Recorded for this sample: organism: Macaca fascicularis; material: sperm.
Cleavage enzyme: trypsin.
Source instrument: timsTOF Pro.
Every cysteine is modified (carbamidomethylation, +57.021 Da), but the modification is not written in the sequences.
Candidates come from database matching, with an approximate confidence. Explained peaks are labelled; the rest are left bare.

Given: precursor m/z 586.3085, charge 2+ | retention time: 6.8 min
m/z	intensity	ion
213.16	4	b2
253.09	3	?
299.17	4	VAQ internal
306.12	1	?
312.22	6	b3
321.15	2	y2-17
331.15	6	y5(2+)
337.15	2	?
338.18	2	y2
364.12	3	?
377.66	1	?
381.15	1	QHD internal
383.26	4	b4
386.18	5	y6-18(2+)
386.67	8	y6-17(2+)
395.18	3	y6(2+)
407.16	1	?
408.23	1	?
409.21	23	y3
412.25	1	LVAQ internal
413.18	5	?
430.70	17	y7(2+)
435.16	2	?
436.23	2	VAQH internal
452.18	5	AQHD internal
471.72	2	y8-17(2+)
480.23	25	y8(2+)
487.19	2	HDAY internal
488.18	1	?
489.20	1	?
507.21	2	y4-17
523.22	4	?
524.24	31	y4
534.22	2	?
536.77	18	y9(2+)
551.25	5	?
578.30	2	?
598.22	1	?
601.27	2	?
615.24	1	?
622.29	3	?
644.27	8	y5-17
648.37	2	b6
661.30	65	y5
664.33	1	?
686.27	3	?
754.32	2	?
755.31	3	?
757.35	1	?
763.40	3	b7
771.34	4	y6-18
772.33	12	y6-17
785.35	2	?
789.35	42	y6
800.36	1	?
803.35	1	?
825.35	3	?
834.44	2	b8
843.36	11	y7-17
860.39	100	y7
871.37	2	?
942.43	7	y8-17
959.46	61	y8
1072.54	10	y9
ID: VLVAQHDAYR
Reliability: 99%
Other possibilities: -
Mods: none; Formula: C52H82N16O15; Precursor mass error: -10.3 ppm; Bond coverage: 8 of 9; Neutral mass: 1170.602 Da; Residues whose order the peaks leave open: Y9-R10